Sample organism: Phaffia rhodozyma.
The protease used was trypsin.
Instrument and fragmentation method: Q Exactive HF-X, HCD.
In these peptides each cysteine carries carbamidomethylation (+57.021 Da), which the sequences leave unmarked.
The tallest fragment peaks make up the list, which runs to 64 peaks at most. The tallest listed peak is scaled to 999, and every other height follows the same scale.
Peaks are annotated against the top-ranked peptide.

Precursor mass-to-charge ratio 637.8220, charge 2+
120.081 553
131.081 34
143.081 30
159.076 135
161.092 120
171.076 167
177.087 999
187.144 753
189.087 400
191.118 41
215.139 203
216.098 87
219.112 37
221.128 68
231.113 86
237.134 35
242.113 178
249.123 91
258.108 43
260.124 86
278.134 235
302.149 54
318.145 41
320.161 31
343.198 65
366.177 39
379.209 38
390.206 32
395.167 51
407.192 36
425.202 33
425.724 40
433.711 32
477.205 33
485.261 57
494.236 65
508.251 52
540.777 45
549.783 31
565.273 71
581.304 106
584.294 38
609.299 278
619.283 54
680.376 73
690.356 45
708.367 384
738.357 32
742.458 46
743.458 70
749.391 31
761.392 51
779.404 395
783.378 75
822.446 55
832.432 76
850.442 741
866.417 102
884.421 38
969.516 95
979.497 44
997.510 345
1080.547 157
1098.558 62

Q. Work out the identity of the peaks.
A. 177.087 y2 +SA, 278.134 y3 +T, 425.202 y4 +F, 215.139 b2 +TI, 343.198 b3 +Q, 609.299 b5 +EH, 708.367 b6 +V, 779.404 b7 +A, 390.206 b7^2, 850.442 b8 +A, 425.724 b8^2, 997.510 b9 +F, 1098.558 b10 +T, 549.783 b10^2, 159.076 y2-H2O, 260.124 y3-H2O, 407.192 y4-H2O, 690.356 b6-H2O, 761.392 b7-H2O, 832.432 b8-H2O, 979.497 b9-H2O, 1080.547 b10-H2O, 540.777 b10-H2O^2, 584.294 b11-H2O^2, 187.144 a2, 581.304 a5, 680.376 a6, 822.446 a8, 969.516 a9, 143.081 int. AA, 161.092 int. TS-CO, 171.076 int. TS-H2O, 189.087 int. TS, 191.118 int. AF-CO, 219.112 int. AF, 221.128 int. FT-CO, 231.113 int. FT-H2O, 237.134 int. HV, 249.123 int. FT, 258.108 int. QE, 302.149 int. AFT-H2O, 320.161 int. AFT, 366.177 int. EHV, 379.209 int. HVAA, 395.167 int. QEH, 494.236 int. QEHV, 508.251 int. IQEH, 120.081 F immonium

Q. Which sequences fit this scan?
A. TIQEHVAAFTSA [99%]

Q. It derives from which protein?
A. ATP synthase subunit alpha (A0A0F7SX45), residues 533 to 544.